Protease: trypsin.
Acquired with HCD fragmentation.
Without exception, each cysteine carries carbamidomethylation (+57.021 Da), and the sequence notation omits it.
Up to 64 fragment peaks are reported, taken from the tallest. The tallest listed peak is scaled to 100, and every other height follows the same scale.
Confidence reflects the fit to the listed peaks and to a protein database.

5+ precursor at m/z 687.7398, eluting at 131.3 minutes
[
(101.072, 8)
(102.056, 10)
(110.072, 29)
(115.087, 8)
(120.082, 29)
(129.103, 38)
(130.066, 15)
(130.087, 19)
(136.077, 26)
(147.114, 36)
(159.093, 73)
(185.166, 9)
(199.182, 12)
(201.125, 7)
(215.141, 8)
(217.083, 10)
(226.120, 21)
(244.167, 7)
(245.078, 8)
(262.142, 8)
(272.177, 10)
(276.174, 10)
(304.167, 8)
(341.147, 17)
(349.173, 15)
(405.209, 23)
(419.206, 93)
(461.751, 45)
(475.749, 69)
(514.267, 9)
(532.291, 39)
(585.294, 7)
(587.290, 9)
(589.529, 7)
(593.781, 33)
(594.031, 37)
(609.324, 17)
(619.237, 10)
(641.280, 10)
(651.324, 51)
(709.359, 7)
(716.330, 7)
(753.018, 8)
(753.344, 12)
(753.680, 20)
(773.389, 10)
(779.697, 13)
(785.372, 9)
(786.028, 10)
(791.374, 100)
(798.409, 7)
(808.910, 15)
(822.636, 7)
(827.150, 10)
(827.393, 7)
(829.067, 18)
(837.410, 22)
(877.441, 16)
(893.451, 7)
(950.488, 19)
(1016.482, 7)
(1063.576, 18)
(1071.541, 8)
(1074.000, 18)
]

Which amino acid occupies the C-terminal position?
K = lysine.

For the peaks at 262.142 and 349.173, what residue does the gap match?
Difference 87.031, in line with serine (S) (residue mass 87.032).

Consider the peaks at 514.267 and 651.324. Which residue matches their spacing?
Subtraction gives 137.057, which matches the residue mass of histidine (H) (137.059).

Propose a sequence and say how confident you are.
#1 DEIRHWILPQDYDHAQAEARHLVYESDK [99%]

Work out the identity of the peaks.
101.07 immonium Q, 102.06 immonium E, 110.07 immonium H, 129.10 y1-H2O, 130.09 y1-NH3, 136.08 immonium Y, 147.11 y1, 159.09 immonium W, 217.08 a2, 226.12 internal-PQ, 245.08 b2, 262.14 y2, 341.15 internal-PQD, 349.17 y3, 419.21 b6++, 475.75 b7++, 514.27 b4, 532.29 b8++, 585.29 y15+++, 609.32 y10++, 619.24 internal-PQDYD, 641.28 y5, 651.32 b5, 709.36 y12++, 716.33 y18+++, 773.39 y13++, 791.37 y20+++, 808.91 y14++, 829.07 y21+++, 837.41 b6, 877.44 y15++, 950.49 b7, 1016.48 y17++, 1063.58 b8, 1074.00 y18++